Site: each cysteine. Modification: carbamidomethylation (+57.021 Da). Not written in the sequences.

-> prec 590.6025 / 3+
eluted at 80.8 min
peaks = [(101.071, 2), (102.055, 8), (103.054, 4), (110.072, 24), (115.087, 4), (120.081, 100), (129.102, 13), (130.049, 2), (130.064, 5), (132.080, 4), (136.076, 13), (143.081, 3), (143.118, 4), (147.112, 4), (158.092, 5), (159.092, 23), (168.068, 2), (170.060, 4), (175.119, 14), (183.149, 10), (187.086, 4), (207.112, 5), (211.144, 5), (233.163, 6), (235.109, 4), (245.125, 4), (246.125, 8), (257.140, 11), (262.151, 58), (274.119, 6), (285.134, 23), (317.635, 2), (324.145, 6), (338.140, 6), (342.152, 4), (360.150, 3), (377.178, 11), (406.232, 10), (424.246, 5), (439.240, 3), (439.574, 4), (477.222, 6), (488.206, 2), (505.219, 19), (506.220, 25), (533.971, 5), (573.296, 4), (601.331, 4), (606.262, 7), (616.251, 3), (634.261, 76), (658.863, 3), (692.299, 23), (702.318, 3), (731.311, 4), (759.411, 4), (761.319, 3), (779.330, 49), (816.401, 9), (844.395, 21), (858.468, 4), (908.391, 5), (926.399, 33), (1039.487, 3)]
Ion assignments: 102.055 imm(E), 110.072 imm(H), 120.081 imm(F), 136.076 imm(Y), 158.092 y1-NH3, 159.092 imm(W), 175.119 y1, 183.149 int(PL-CO), 207.112 int(FS-CO), 211.144 int(PL), 235.109 int(FS), 245.125 y2-NH3, 246.125 int(SW-CO), 257.140 a2, 262.151 y2, 274.119 int(SW), 285.134 b2, 317.635 b5++, 324.145 b3-H2O, 338.140 y5-NH3++, 342.152 b3, 360.150 y3-NH3, 377.178 y3, 477.222 a4, 488.206 y4-H2O, 505.219 b4, 506.220 y4, 606.262 a5, 616.251 b5-H2O, 634.261 b5, 692.299 y5, 731.311 b6, 761.319 y6-H2O, 779.330 y6, 816.401 a7, 844.395 b7, 908.391 y7-H2O, 926.399 y7, 1039.487 y8
Assignment: HFGYEPLFSWEDSR (99%)
PTMs: none; Chemical formula: C83H108N20O24; Protein's organism: Homo sapiens; Precursor neutral mass: 1768.786 Da; Order not shown by the fragments: H1-F2

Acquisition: The sample was taken from Homo sapiens. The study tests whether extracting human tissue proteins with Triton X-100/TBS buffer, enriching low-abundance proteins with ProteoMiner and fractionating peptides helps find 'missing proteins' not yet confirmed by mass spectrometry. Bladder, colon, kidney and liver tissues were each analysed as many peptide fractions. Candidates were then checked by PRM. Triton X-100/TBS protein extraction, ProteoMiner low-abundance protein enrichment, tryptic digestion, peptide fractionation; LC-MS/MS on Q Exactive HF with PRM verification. The sample: material: liver tissue; method: LC-MS/MS, Q Exactive HF. Peptides were generated by digestion with trypsin. Tandem mass spectra were obtained by HCD.